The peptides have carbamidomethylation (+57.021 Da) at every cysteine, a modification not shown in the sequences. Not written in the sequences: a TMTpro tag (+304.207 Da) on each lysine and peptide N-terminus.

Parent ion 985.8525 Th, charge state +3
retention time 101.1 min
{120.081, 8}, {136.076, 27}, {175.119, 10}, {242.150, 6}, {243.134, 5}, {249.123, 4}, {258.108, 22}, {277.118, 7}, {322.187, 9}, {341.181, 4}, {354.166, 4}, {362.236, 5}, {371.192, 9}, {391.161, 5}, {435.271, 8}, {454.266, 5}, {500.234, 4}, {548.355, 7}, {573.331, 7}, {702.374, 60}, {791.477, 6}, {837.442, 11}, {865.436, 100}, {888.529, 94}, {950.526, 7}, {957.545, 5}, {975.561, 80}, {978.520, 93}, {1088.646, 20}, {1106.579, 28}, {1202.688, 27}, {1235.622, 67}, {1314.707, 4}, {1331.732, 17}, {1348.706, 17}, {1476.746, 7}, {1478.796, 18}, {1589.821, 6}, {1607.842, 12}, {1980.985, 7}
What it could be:
#1 GPNEYIQEIEFENLSPGSVIIFR: 99%
Calculated mass: 2954.5350 Da; Error: +0.2 ppm; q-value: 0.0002; Source protein: Glycogen debranching enzyme (Agl, A6HVA9); Location: 827-849; Observed mass: 2954.536 Da; Residues whose order the peaks leave open: P2-N3, G17-V19
Fragment ions:
{120.081, 8} (immonium F), {136.076, 27} (immonium Y), {175.119, 10} (y1), {242.150, 6} (IQ internal), {243.134, 5} (EI internal), {249.123, 4} (EF-CO internal), {258.108, 22} (QE internal), {277.118, 7} (EF internal), {322.187, 9} (y2), {341.181, 4} (PGSV internal), {354.166, 4} (none), {362.236, 5} (b1), {371.192, 9} (IQE internal), {391.161, 5} (FEN internal), {435.271, 8} (y3), {454.266, 5} (PGSVI internal), {500.234, 4} (QEIE internal), {548.355, 7} (y4), {573.331, 7} (b3), {702.374, 60} (b4), {791.477, 6} (y7), {837.442, 11} (a5), {865.436, 100} (b5), {888.529, 94} (y8), {950.526, 7} (a6), {957.545, 5} (y9-H2O), {975.561, 80} (y9), {978.520, 93} (b6), {1088.646, 20} (y10), {1106.579, 28} (b7), {1202.688, 27} (y11), {1235.622, 67} (b8), {1314.707, 4} (y12-NH3), {1331.732, 17} (y12), {1348.706, 17} (b9), {1476.746, 7} (none), {1478.796, 18} (y13), {1589.821, 6} (y14-H2O), {1607.842, 12} (y14), {1980.985, 7} (b14)

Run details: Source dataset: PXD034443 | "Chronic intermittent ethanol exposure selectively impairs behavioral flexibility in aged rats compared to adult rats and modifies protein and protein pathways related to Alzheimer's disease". Sample from Rattus norvegicus. Sample details: material: hippocampus; time: young adult (8 weeks old at start); tmt mix: ethanol gavage and water gavage rats; fraction: 24. Protease for the digest: trypsin. MS instrument: Q Exactive HF.